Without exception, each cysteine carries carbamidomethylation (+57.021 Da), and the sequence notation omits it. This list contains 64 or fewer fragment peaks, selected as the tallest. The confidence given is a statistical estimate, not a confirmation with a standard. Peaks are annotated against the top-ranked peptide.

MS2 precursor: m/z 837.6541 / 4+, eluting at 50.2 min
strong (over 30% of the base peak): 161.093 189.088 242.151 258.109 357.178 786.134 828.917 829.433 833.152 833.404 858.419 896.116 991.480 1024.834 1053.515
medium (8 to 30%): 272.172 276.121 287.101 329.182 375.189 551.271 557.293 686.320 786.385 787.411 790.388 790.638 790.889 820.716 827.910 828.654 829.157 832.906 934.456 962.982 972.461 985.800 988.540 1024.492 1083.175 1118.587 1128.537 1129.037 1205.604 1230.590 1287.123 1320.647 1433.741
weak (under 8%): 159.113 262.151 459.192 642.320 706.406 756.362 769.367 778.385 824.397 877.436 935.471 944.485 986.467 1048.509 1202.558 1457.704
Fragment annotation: 161.09 a2+, 189.09 b2+, 258.11 b3-H2O+, 276.12 b3+, 287.10 int(GND), 357.18 b4-H2O+, 375.19 b4+, 551.27 y10++, 642.32 y18+++, 756.36 b8-H2O+, 769.37 y14-H2O++, 778.39 y14++, 790.39 y30++++, 790.64 y30++++ 13C, 790.89 y30++++ 13C2, 820.72 y23+++, 827.91 y15++, 832.91 p-H2O++++, 833.15 p-NH3++++, 833.40 p-NH3++++ 13C, 858.42 y24+++, 877.44 y8+, 896.12 y25+++, 934.46 y17++, 944.49 b10+, 962.98 y18++, 972.46 y27+++, 991.48 y28+++, 1024.49 y29+++, 1024.83 y29+++ 13C, 1053.52 y30+++, 1128.54 y21++, 1129.04 y21++ 13C, 1230.59 y23++, 1287.12 y24++
Proposed peptides:
* TSSVGNDILGFDSEGNVVNKPDSHGGSLEWTK selected as M+1: 0.90
Mods: none
Explained intensity: 62%
Backbone bonds with an ion: 15 of 31
Protein's organism: Homo sapiens
Order not shown by the fragments: T1-S2, N6-D7, D12-E14, N16-V17, N19-D22, S23-H24, G25-K32

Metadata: Organism of origin: Homo sapiens. Peptides were generated by digestion with trypsin. Fragmentation by HCD.